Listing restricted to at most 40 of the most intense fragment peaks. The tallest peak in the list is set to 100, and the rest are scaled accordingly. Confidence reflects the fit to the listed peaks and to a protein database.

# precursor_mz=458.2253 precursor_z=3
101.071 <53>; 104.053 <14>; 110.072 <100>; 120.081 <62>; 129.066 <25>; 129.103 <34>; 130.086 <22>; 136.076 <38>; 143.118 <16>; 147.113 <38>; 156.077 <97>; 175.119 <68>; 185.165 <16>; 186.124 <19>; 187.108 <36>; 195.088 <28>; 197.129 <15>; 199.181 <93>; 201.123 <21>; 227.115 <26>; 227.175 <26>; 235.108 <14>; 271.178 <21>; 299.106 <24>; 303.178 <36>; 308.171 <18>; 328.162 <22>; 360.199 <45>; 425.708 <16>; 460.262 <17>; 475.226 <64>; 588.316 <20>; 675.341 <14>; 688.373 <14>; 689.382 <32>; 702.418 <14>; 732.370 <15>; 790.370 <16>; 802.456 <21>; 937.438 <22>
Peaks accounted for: y1 = 175.119 | y3 = 360.199 | y4 = 475.226 | y5 = 588.316 | y6 = 675.341 | y7 = 790.370 | y8 = 937.438 | b2 = 129.066 | a2 = 101.071 | internal LGH = 308.171 | H immonium = 110.072 | F immonium = 120.081
Match: GALGHFDSLDANR
ID confidence: near certain
Alternatives: -
PTMs: none
Monoisotopic mass: 1371.6531 Da
Error: +0.7 ppm
Intensity explained: 39%
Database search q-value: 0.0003
Neutral mass: 1371.654 Da
Order taken from the database: G1-A2, L3-H5, A11-N12

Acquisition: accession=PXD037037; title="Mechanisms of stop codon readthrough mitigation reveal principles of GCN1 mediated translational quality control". Organisms in this study: Caenorhabditis elegans and Homo sapiens. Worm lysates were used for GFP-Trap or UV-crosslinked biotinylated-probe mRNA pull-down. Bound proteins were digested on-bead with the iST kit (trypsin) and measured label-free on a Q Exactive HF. Proteolysis was carried out with trypsin. MS/MS on Q Exactive HF, fragmentation by HCD.